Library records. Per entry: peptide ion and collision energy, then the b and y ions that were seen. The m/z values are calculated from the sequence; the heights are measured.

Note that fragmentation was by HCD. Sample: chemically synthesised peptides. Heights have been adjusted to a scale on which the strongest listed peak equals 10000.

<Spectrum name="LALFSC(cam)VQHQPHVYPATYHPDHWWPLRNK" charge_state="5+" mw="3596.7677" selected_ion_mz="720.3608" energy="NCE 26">
<mzs>1125.549 1090.545 1051.839 1041.011 1023.485 975.488 959.479 936.462 893.775 875.434 867.081 840.919 821.395 813.473 805.403 791.412 750.702 743.379 727.366 709.854 694.343 674.849 639.988 627.394 626.323 568.809 550.276 530.341 500.280 495.921 445.281 407.240 314.200 298.213 261.156 185.128 147.113</mzs>
<intensities>378 462 465 883 595 371 1716 349 597 566 1954 667 1147 1392 755 505 715 611 562 623 662 3777 851 10000 233 1392 160 355 1108 172 200 504 2294 2627 688 5928 662</intensities>
<ion>"b19 2+" "y17 2+" "y25 3+" "y16 2+" "b25 3+" "b17 2+" "y15 2+" "y22 3+" "y21 3+" "y13 2+" "b22 3+" "b14 2+" "b21 3+" "y6" "y19 3+" "b7" "b19 3+" "y11 2+" "y17 3+" "b12 2+" "y16 3+" "y10 2+" "y15 3+" "y5" "y9 2+" "y8 2+" "y12 3+" "y4" "y7 2+" "y11 3+" "b4" "y6 2+" "y5 2+" "b3" "y2" "b2" "y1"</ion>
</Spectrum>

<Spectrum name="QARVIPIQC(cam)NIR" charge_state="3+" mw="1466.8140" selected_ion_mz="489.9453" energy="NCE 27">
<mzs>900.472 803.419 778.493 690.335 568.357 562.277 455.272 450.740 402.246 345.671 333.208 288.203 284.682 281.642 228.140 175.119</mzs>
<intensities>2158 1591 2646 10000 8252 5371 1115 1558 868 772 6807 343 1823 470 382 1110</intensities>
<ion>"y7" "y6" "b7" "y5" "b5" "y4" "b4" "y7 2+" "y3" "y5 2+" "b6 2+" "y2" "b5 2+" "y4 2+" "b4 2+" "y1"</ion>
</Spectrum>

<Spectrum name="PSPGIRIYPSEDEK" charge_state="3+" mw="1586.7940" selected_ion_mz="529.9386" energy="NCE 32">
<mzs>1312.653 1306.664 1249.642 980.457 884.499 745.878 721.436 704.310 702.362 656.830 653.836 625.325 607.257 599.317 568.783 520.225 491.279 452.250 442.753 391.182 361.221 352.659 339.166 304.679 276.155 185.092 147.113</mzs>
<intensities>24 37 18 92 334 3940 41 1101 10000 159 972 141 210 34 71 134 31 18 176 515 41 125 31 41 1956 2299 1056</intensities>
<ion>"b12" "y11" "y10" "y8" "b8" "y13 2+" "b7" "y6" "y12 2+" "b12 2+" "y11 2+" "y10 2+" "y5" "b11 2+" "y9 2+" "y4" "b9 2+" "b5" "b8 2+" "y3" "b7 2+" "y6 2+" "b4" "b6 2+" "y2" "b2" "y1"</ion>
</Spectrum>

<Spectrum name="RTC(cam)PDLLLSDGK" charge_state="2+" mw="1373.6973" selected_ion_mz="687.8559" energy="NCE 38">
<mzs>1228.599 1171.578 1117.556 1056.551 969.519 957.525 860.472 856.435 745.445 743.350 632.361 630.266 559.282 519.277 515.240 485.263 428.721 418.187 406.193 372.179 319.161 258.156 204.134 147.113</mzs>
<intensities>583 3267 51 700 1792 215 40 6050 434 6294 449 9771 150 1565 163 42 185 1218 3887 535 3027 239 10000 2354</intensities>
<ion>"b11" "b10" "y10" "b9" "b8" "y9" "y8" "b7" "y7" "b6" "y6" "b5" "y10 2+" "y5" "b4" "b8 2+" "b7 2+" "b3" "y4" "b6 2+" "y3" "b2" "y2" "y1"</ion>
</Spectrum>

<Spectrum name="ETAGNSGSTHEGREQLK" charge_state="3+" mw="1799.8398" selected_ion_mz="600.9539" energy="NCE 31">
<mzs>996.522 859.463 836.406 785.882 750.363 730.421 721.853 664.831 621.315 592.805 549.289 498.765 430.235 388.255 365.714 260.197 231.098 147.113</mzs>
<intensities>439 684 791 10000 9614 810 4050 9185 5366 1287 922 879 273 121 541 311 1074 634</intensities>
<ion>"y8" "y7" "y16 2+" "y15 2+" "y14 2+" "y6" "y13 2+" "y12 2+" "y11 2+" "y10 2+" "y9 2+" "y8 2+" "y7 2+" "y3" "y6 2+" "y2" "b2" "y1"</ion>
</Spectrum>

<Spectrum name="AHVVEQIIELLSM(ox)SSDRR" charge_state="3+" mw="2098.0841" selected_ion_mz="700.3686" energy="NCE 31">
<mzs>1132.636 946.001 896.467 846.933 782.412 777.425 718.382 664.341 661.840 536.283 407.240 331.220 308.172 209.103 175.119 166.114</mzs>
<intensities>103 8257 6919 2356 1038 349 450 323 267 387 711 1334 4365 10000 590 1705</intensities>
<ion>"b10" "y16 2+" "y15 2+" "y14 2+" "y13 2+" "b7" "y12 2+" "b6" "y11 2+" "b5" "b4" "y2" "b3" "b2" "y1" "y2 2+"</ion>
</Spectrum>

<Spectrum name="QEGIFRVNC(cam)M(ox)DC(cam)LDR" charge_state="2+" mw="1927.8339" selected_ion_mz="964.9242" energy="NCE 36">
<mzs>944.495 836.374 731.383 678.288 563.261 403.230 315.130 290.146 258.108 175.119</mzs>
<intensities>1090 634 649 754 9512 710 1686 649 726 10000</intensities>
<ion>"b8" "y13 2+" "b6" "y5" "y4" "y3" "b3" "y2" "b2" "y1"</ion>
</Spectrum>

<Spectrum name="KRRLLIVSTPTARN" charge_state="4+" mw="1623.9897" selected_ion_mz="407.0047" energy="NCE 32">
<mzs>558.299 534.356 483.832 461.247 440.316 390.782 360.199 334.240 289.162 279.653 133.061</mzs>
<intensities>7358 1859 4495 10000 5928 7578 4226 2217 816 5063 2549</intensities>
<ion>"y5" "b9 2+" "b8 2+" "y4" "b7 2+" "b6 2+" "y3" "b5 2+" "y2" "y5 2+" "y1"</ion>
</Spectrum>